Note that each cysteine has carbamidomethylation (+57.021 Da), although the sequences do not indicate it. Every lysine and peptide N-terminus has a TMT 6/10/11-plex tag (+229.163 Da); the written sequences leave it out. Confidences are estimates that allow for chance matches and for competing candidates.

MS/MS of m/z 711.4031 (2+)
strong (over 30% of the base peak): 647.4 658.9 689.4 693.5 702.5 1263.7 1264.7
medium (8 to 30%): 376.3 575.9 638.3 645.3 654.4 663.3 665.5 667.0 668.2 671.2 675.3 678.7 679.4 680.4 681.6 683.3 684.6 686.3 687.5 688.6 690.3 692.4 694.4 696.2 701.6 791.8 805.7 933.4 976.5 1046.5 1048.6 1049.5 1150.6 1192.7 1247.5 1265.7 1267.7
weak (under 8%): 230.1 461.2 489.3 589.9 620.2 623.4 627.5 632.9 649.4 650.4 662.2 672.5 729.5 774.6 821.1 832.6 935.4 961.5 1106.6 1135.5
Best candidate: SEGSGGTQLK - 0.99
Mods: only the fixed ones
Calculated mass: 1420.7928 Da
Mass error: -0.8 ppm
Intensity explained: 19%
Bond coverage: 5 of 9
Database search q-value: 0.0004
Source protein: PACRG-like protein (PACRGL, Q8N7B6)
Residues: 4-13
Neutral mass: 1420.792 Da
Assigned peaks:
- 376.3: y(1)+ +K
- 489.3: y(2)+ +L
- 832.6: y(6)+
- 976.5: y(8)+ +GS
- 647.4: b(5)+
- 933.4: b(8)+ +GTQ
- 1046.5: b(9)+ +L
- 686.3: b(6)-H2O+
- 702.5: prec-H2O++

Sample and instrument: Source species: Homo sapiens. Conditions of this sample: fraction: 17. The proteins were cleaved with trypsin. How were the spectra acquired? On Orbitrap Fusion Lumos, using CID. MS2 resolution: low (0.5 m/z tolerance).